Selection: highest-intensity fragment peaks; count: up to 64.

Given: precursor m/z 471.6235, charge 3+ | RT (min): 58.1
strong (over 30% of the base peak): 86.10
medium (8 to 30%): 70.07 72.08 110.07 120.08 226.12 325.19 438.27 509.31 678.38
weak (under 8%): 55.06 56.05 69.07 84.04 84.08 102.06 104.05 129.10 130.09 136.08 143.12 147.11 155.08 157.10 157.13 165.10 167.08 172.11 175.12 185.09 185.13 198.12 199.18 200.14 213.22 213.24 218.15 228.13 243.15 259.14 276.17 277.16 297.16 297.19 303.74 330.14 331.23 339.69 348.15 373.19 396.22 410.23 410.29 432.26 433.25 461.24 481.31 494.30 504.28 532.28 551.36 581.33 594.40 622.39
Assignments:
* 70.07 = imm. P
* 72.08 = imm. V
* 84.08 = imm. K-NH3
* 86.10 = imm. L/I
* 129.10 = y1-H2O
* 130.09 = y1-NH3
* 136.08 = imm. Y
* 147.11 = y1
* 155.08 = int PG
* 157.10 = int PS-CO
* 157.13 = a2
* 167.08 = int PS-H2O
* 185.09 = int PS
* 185.13 = b2
* 200.14 = y2-H2O
* 218.15 = y2
* 226.12 = int APG
* 228.13 = int GAV
* 277.16 = int YL
* 297.16 = int APGA
* 325.19 = int PGAV
* 330.14 = int PSY-H2O
* 331.23 = y3
* 339.69 = y6^2+
* 348.15 = int PSY
* 438.27 = int PGAVI
* 461.24 = int IPSY
* 481.31 = a6
* 494.30 = y4
* 509.31 = b6
* 532.28 = int PSYLA
* 551.36 = int PGAVII
* 581.33 = y5
* 622.39 = b7
* 678.38 = y6
Proposed sequence: LAPGAVIIPSYLAK
Confidence: 99%
Mods: none
Calculated monoisotopic mass: 1411.8439 Da
Precursor mass error: +3.4 ppm
Matched intensity: 78%
Bond coverage: 9 of 13

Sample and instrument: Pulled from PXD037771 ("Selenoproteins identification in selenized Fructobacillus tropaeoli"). The sample was prepared from Fructobacillus tropaeoli. Sample conditions: strain: CRL 2034; material: cell-free extract; medium: MRSf; time: 24 h growth; extract: size-exclusion chromatography selenium peak fraction, trypsin digest. Proteolytic enzyme: trypsin. Acquisition: HCD on Q Exactive HF.